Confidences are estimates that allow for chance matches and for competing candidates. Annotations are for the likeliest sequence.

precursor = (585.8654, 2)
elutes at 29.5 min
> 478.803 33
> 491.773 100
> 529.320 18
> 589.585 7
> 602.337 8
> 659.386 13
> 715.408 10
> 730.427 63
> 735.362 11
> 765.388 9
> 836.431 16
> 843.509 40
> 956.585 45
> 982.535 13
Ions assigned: 478.803 [y8^2], 529.320 [y9^2], 659.386 [y5], 730.427 [y6], 843.509 [y7], 956.585 [y8]
Likeliest peptide: LTLIALRNEK - confident, 99%
Theoretical neutral mass: 1169.7132 Da
Precursor mass error: +2.6 ppm
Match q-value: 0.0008

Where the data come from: Taxon: Arabidopsis thaliana. Sample conditions: strain: Col-0; time: 2.5 weeks growth; medium: soil, 16 hour photoperiod. Digestion protease: trypsin. Note that the instrument was Q Exactive.